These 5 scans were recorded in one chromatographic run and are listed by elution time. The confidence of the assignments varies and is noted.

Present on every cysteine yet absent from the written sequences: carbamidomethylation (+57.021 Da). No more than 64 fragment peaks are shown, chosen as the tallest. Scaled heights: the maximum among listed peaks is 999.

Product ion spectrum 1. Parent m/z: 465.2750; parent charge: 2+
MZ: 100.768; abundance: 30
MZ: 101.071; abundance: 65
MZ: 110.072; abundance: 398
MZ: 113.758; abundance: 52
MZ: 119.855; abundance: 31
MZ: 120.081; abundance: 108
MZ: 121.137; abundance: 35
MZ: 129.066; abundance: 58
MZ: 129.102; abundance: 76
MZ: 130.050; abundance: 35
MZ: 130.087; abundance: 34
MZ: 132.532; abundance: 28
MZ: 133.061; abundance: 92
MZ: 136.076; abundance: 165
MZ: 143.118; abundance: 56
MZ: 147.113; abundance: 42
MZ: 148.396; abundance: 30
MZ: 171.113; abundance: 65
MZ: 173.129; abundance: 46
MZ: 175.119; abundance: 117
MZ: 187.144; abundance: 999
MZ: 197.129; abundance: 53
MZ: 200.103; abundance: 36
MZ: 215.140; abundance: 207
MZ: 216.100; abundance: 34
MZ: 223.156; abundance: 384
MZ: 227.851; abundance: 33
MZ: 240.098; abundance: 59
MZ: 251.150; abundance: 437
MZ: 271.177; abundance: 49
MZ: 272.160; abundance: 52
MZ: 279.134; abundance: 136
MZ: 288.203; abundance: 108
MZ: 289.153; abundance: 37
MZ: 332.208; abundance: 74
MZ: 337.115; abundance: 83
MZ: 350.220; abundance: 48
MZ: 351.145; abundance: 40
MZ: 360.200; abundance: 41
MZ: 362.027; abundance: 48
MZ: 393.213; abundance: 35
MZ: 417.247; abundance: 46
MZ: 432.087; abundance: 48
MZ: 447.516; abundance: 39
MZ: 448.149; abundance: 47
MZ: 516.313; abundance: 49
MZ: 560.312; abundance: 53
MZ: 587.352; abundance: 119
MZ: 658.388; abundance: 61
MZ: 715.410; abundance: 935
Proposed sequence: TLGAAVELR
Match probability: 0.99
Competing matches: nothing close
Assigned peaks:
MZ: 100.768; abundance: 30; id: ?
MZ: 101.071; abundance: 65; id: int GA-CO
MZ: 110.072; abundance: 398; id: ?
MZ: 113.758; abundance: 52; id: ?
MZ: 119.855; abundance: 31; id: ?
MZ: 120.081; abundance: 108; id: ?
MZ: 121.137; abundance: 35; id: ?
MZ: 129.066; abundance: 58; id: int GA
MZ: 129.102; abundance: 76; id: ?
MZ: 130.050; abundance: 35; id: ?
MZ: 130.087; abundance: 34; id: ?
MZ: 132.532; abundance: 28; id: ?
MZ: 133.061; abundance: 92; id: ?
MZ: 136.076; abundance: 165; id: ?
MZ: 143.118; abundance: 56; id: int LG-CO
MZ: 147.113; abundance: 42; id: ?
MZ: 148.396; abundance: 30; id: ?
MZ: 171.113; abundance: 65; id: int LG
MZ: 173.129; abundance: 46; id: ?
MZ: 175.119; abundance: 117; id: y(1)
MZ: 187.144; abundance: 999; id: a(2)
MZ: 197.129; abundance: 53; id: b(2)-H2O
MZ: 200.103; abundance: 36; id: int GAA
MZ: 215.140; abundance: 207; id: b(2)
MZ: 216.100; abundance: 34; id: ?
MZ: 223.156; abundance: 384; id: ?
MZ: 227.851; abundance: 33; id: ?
MZ: 240.098; abundance: 59; id: ?
MZ: 251.150; abundance: 437; id: ?
MZ: 271.177; abundance: 49; id: y(2)-NH3
MZ: 272.160; abundance: 52; id: b(3)
MZ: 279.134; abundance: 136; id: ?
MZ: 288.203; abundance: 108; id: y(2)
MZ: 289.153; abundance: 37; id: ?
MZ: 332.208; abundance: 74; id: ?
MZ: 337.115; abundance: 83; id: ?
MZ: 350.220; abundance: 48; id: ?
MZ: 351.145; abundance: 40; id: ?
MZ: 360.200; abundance: 41; id: ?
MZ: 362.027; abundance: 48; id: ?
MZ: 393.213; abundance: 35; id: ?
MZ: 417.247; abundance: 46; id: y(3)
MZ: 432.087; abundance: 48; id: ?
MZ: 447.516; abundance: 39; id: ?
MZ: 448.149; abundance: 47; id: ?
MZ: 516.313; abundance: 49; id: y(4)
MZ: 560.312; abundance: 53; id: ?
MZ: 587.352; abundance: 119; id: y(5)
MZ: 658.388; abundance: 61; id: y(6)
MZ: 715.410; abundance: 935; id: y(7)

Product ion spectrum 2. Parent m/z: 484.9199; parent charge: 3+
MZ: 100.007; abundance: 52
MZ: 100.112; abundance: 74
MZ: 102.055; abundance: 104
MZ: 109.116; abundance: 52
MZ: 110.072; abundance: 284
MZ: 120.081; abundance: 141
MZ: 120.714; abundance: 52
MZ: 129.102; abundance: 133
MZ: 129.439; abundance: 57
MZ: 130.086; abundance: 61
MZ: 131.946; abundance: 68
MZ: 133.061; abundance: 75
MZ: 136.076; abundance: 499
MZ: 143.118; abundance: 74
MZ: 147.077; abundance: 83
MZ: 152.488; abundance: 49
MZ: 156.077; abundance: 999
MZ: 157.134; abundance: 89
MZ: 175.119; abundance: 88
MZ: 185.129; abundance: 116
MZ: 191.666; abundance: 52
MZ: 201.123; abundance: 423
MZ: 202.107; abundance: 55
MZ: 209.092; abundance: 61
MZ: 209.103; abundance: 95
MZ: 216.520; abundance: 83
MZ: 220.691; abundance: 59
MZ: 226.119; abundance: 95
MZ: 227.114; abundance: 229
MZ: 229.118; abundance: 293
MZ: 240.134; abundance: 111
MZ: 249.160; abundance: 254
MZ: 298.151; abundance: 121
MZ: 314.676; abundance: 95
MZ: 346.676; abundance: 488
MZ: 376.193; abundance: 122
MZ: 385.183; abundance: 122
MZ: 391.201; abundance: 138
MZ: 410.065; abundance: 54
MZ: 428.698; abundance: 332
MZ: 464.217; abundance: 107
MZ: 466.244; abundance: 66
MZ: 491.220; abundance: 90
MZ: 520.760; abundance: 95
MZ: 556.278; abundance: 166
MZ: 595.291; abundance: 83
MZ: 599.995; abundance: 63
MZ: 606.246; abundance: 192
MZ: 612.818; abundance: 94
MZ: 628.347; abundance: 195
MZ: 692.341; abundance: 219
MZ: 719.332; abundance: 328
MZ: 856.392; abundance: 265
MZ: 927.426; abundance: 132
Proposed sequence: VELALAHLDDNSR
Match probability: 0.99
Competing matches: nothing close
Assigned peaks:
MZ: 100.007; abundance: 52; id: ?
MZ: 100.112; abundance: 74; id: ?
MZ: 102.055; abundance: 104; id: E immonium
MZ: 109.116; abundance: 52; id: ?
MZ: 110.072; abundance: 284; id: H immonium
MZ: 120.081; abundance: 141; id: ?
MZ: 120.714; abundance: 52; id: ?
MZ: 129.102; abundance: 133; id: ?
MZ: 129.439; abundance: 57; id: ?
MZ: 130.086; abundance: 61; id: ?
MZ: 131.946; abundance: 68; id: ?
MZ: 133.061; abundance: 75; id: ?
MZ: 136.076; abundance: 499; id: ?
MZ: 143.118; abundance: 74; id: ?
MZ: 147.077; abundance: 83; id: ?
MZ: 152.488; abundance: 49; id: ?
MZ: 156.077; abundance: 999; id: ?
MZ: 157.134; abundance: 89; id: ?
MZ: 175.119; abundance: 88; id: y(1)
MZ: 185.129; abundance: 116; id: ?
MZ: 191.666; abundance: 52; id: ?
MZ: 201.123; abundance: 423; id: a(2)
MZ: 202.107; abundance: 55; id: ?
MZ: 209.092; abundance: 61; id: ?
MZ: 209.103; abundance: 95; id: ?
MZ: 216.520; abundance: 83; id: ?
MZ: 220.691; abundance: 59; id: ?
MZ: 226.119; abundance: 95; id: ?
MZ: 227.114; abundance: 229; id: ?
MZ: 229.118; abundance: 293; id: b(2)
MZ: 240.134; abundance: 111; id: ?
MZ: 249.160; abundance: 254; id: ?
MZ: 298.151; abundance: 121; id: ?
MZ: 314.676; abundance: 95; id: ?
MZ: 346.676; abundance: 488; id: ?
MZ: 376.193; abundance: 122; id: y(3)
MZ: 385.183; abundance: 122; id: ?
MZ: 391.201; abundance: 138; id: ?
MZ: 410.065; abundance: 54; id: ?
MZ: 428.698; abundance: 332; id: y(7)++
MZ: 464.217; abundance: 107; id: y(8)++
MZ: 466.244; abundance: 66; id: ?
MZ: 491.220; abundance: 90; id: y(4)
MZ: 520.760; abundance: 95; id: y(9)++
MZ: 556.278; abundance: 166; id: y(10)++
MZ: 595.291; abundance: 83; id: ?
MZ: 599.995; abundance: 63; id: ?
MZ: 606.246; abundance: 192; id: y(5)
MZ: 612.818; abundance: 94; id: y(11)++
MZ: 628.347; abundance: 195; id: ?
MZ: 692.341; abundance: 219; id: ?
MZ: 719.332; abundance: 328; id: y(6)
MZ: 856.392; abundance: 265; id: y(7)
MZ: 927.426; abundance: 132; id: y(8)

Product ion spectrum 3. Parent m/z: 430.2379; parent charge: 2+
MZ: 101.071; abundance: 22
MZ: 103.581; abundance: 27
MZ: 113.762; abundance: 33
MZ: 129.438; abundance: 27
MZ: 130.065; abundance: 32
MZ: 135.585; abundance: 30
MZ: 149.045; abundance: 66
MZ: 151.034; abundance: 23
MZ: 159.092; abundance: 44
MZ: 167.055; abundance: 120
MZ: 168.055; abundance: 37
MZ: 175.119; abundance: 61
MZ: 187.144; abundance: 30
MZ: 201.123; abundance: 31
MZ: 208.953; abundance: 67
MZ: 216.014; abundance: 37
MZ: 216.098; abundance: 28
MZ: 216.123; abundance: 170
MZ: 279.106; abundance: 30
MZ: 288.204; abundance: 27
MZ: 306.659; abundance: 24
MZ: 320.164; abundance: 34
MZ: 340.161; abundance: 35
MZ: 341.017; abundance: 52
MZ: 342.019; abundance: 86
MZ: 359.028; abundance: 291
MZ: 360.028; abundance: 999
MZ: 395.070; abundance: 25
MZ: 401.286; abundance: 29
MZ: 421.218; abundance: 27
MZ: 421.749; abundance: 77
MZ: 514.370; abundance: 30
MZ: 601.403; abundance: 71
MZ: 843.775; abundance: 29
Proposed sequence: (pyro)-QM(ox)SLLLR
Match probability: 0.90
Competing matches: nothing close
Assigned peaks:
MZ: 101.071; abundance: 22; id: Q immonium
MZ: 103.581; abundance: 27; id: ?
MZ: 113.762; abundance: 33; id: ?
MZ: 129.438; abundance: 27; id: ?
MZ: 130.065; abundance: 32; id: ?
MZ: 135.585; abundance: 30; id: ?
MZ: 149.045; abundance: 66; id: ?
MZ: 151.034; abundance: 23; id: ?
MZ: 159.092; abundance: 44; id: ?
MZ: 167.055; abundance: 120; id: ?
MZ: 168.055; abundance: 37; id: ?
MZ: 175.119; abundance: 61; id: y(1)
MZ: 187.144; abundance: 30; id: ?
MZ: 201.123; abundance: 31; id: ?
MZ: 208.953; abundance: 67; id: ?
MZ: 216.014; abundance: 37; id: ?
MZ: 216.098; abundance: 28; id: ?
MZ: 216.123; abundance: 170; id: ?
MZ: 279.106; abundance: 30; id: ?
MZ: 288.204; abundance: 27; id: y(2)
MZ: 306.659; abundance: 24; id: ?
MZ: 320.164; abundance: 34; id: ?
MZ: 340.161; abundance: 35; id: ?
MZ: 341.017; abundance: 52; id: ?
MZ: 342.019; abundance: 86; id: ?
MZ: 359.028; abundance: 291; id: ?
MZ: 360.028; abundance: 999; id: ?
MZ: 395.070; abundance: 25; id: ?
MZ: 401.286; abundance: 29; id: y(3)
MZ: 421.218; abundance: 27; id: ?
MZ: 421.749; abundance: 77; id: ?
MZ: 514.370; abundance: 30; id: y(4)
MZ: 601.403; abundance: 71; id: y(5)
MZ: 843.775; abundance: 29; id: ?

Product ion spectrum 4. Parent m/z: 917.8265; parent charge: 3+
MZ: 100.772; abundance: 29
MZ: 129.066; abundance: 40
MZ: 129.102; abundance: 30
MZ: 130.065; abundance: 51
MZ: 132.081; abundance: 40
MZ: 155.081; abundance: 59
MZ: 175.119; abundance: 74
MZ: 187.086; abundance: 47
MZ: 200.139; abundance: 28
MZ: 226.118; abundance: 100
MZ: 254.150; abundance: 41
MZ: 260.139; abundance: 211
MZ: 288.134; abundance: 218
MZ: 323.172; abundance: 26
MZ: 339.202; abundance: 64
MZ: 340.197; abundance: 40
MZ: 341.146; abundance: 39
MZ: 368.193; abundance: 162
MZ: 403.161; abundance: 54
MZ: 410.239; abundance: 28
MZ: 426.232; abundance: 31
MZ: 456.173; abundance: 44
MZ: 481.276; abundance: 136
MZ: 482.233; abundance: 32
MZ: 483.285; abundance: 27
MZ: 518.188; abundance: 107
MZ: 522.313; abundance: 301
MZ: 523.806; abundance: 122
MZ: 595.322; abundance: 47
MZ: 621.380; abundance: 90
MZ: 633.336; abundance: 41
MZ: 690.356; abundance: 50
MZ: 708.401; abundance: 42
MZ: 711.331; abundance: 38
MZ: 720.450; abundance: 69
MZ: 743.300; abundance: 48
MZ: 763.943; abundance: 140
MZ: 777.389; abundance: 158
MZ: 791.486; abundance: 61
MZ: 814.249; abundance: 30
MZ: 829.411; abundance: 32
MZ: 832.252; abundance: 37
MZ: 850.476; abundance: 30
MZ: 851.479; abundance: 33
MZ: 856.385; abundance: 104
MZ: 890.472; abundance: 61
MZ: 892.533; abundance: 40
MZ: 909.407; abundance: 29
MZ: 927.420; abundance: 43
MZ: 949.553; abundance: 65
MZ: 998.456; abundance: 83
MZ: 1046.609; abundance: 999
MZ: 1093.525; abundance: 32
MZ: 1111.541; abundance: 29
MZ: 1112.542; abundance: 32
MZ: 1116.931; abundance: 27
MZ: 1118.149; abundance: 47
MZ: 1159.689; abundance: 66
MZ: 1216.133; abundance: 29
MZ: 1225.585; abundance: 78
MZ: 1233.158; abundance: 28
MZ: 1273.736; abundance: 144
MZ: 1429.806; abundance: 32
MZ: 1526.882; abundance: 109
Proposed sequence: TWDDPQIAALNPGVNLPGTAVVPLHR
Match probability: 0.99
Competing matches: nothing close
Assigned peaks:
MZ: 100.772; abundance: 29; id: ?
MZ: 129.066; abundance: 40; id: ?
MZ: 129.102; abundance: 30; id: ?
MZ: 130.065; abundance: 51; id: ?
MZ: 132.081; abundance: 40; id: ?
MZ: 155.081; abundance: 59; id: int PG
MZ: 175.119; abundance: 74; id: y(1)
MZ: 187.086; abundance: 47; id: ?
MZ: 200.139; abundance: 28; id: ?
MZ: 226.118; abundance: 100; id: int PQ
MZ: 254.150; abundance: 41; id: int PGV
MZ: 260.139; abundance: 211; id: a(2)
MZ: 288.134; abundance: 218; id: b(2)
MZ: 323.172; abundance: 26; id: ?
MZ: 339.202; abundance: 64; id: int PQI
MZ: 340.197; abundance: 40; id: ?
MZ: 341.146; abundance: 39; id: int DPQ
MZ: 368.193; abundance: 162; id: int NPGV
MZ: 403.161; abundance: 54; id: b(3)
MZ: 410.239; abundance: 28; id: int PQIA
MZ: 426.232; abundance: 31; id: int PGTAV
MZ: 456.173; abundance: 44; id: int DDPQ
MZ: 481.276; abundance: 136; id: int PQIAA
MZ: 482.233; abundance: 32; id: ?
MZ: 483.285; abundance: 27; id: ?
MZ: 518.188; abundance: 107; id: b(4)
MZ: 522.313; abundance: 301; id: y(4)
MZ: 523.806; abundance: 122; id: y(10)++
MZ: 595.322; abundance: 47; id: ?
MZ: 621.380; abundance: 90; id: y(5)
MZ: 633.336; abundance: 41; id: ?
MZ: 690.356; abundance: 50; id: ?
MZ: 708.401; abundance: 42; id: ?
MZ: 711.331; abundance: 38; id: ?
MZ: 720.450; abundance: 69; id: y(6)
MZ: 743.300; abundance: 48; id: b(6)
MZ: 763.943; abundance: 140; id: y(15)++
MZ: 777.389; abundance: 158; id: ?
MZ: 791.486; abundance: 61; id: y(7)
MZ: 814.249; abundance: 30; id: ?
MZ: 829.411; abundance: 32; id: ?
MZ: 832.252; abundance: 37; id: ?
MZ: 850.476; abundance: 30; id: ?
MZ: 851.479; abundance: 33; id: ?
MZ: 856.385; abundance: 104; id: b(7)
MZ: 890.472; abundance: 61; id: ?
MZ: 892.533; abundance: 40; id: y(8)
MZ: 909.407; abundance: 29; id: b(8)-H2O
MZ: 927.420; abundance: 43; id: b(8)
MZ: 949.553; abundance: 65; id: y(9)
MZ: 998.456; abundance: 83; id: b(9)
MZ: 1046.609; abundance: 999; id: y(10)
MZ: 1093.525; abundance: 32; id: b(10)-H2O
MZ: 1111.541; abundance: 29; id: b(10)
MZ: 1112.542; abundance: 32; id: b(10) M+1
MZ: 1116.931; abundance: 27; id: ?
MZ: 1118.149; abundance: 47; id: ?
MZ: 1159.689; abundance: 66; id: y(11)
MZ: 1216.133; abundance: 29; id: ?
MZ: 1225.585; abundance: 78; id: b(11)
MZ: 1233.158; abundance: 28; id: ?
MZ: 1273.736; abundance: 144; id: y(12)
MZ: 1429.806; abundance: 32; id: ?
MZ: 1526.882; abundance: 109; id: y(15)

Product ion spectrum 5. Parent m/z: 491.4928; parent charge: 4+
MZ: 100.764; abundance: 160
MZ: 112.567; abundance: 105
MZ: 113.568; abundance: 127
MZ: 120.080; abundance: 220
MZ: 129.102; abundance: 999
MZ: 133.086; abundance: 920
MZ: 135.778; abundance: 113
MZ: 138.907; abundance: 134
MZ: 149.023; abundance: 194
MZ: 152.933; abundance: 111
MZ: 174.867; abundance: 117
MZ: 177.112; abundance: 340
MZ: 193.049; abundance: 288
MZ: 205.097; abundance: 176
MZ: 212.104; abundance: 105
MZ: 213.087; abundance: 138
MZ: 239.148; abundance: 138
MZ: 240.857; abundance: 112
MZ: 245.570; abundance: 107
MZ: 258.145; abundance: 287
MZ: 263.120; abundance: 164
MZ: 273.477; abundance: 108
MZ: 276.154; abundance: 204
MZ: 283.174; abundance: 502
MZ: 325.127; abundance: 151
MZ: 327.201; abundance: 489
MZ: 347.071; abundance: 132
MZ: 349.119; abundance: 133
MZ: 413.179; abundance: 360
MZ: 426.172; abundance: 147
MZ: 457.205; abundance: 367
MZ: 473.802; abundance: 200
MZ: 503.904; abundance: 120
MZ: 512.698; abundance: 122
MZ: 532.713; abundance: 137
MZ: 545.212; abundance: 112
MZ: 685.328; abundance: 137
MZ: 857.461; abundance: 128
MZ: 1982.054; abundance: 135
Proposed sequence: unassigned

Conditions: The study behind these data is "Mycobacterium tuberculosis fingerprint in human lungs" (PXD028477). Species listed for the study: Homo sapiens and Mycobacterium tuberculosis H37Rv. Conditions of this sample: material: exhaled breath condensate; extract: total protein, trypsin digest. The digest was prepared with trypsin. The mass spectrometer was Q Exactive HF-X.